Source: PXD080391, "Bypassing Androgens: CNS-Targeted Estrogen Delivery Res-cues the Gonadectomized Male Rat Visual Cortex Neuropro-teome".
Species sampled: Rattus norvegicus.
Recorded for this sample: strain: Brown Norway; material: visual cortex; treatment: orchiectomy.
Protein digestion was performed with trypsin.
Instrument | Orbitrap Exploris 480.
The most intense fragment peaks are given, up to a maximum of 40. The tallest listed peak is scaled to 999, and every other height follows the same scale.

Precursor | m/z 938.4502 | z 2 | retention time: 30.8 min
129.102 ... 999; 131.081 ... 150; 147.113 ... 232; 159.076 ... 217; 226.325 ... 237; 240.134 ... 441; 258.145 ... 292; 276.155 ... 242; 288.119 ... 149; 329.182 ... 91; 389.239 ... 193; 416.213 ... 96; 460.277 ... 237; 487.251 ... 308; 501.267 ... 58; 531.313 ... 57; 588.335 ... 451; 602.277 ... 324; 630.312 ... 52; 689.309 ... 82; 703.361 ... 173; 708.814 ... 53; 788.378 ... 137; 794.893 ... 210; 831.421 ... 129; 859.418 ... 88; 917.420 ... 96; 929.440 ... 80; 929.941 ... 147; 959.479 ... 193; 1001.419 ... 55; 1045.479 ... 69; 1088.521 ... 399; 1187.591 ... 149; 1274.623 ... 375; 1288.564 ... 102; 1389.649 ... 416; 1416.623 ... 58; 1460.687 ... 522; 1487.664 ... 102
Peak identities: y1-H2O = 129.10 | y14 = 1460.69 | y6 = 588.34 | y13 = 1389.65 | y10 = 1088.52 | y12 = 1274.62 | b6 = 602.28 | b5 = 487.25 | y2-H2O = 258.15 | y2 = 276.16 | y4 = 460.28 | y1 = 147.11 | b2 = 159.08 | y15^2 = 794.89 | y3 = 389.24 | y9 = 959.48 | y7 = 703.36 | a2 = 131.08 | y11 = 1187.59 | b3 = 288.12 | precursor-NH3^2 = 929.94 | b8 = 788.38 | y8 = 831.42 | b15 = 1487.66 | b12 = 1288.56 | b4 = 416.21 | b9 = 917.42 | int(AEK) = 329.18 | y16^2 = 859.42 | b7 = 689.31 | precursor-H2O^2 = 929.44 | b10 = 1045.48 | b14 = 1416.62 | y5 = 531.31 | b14^2 = 708.81
Best hit: SAEKADSVEQQDGAALEK - very high, 99%
Molecular formula: C76H126N22O33
Theoretical neutral mass: 1874.8858 Da
Precursor mass error: +0.0 ppm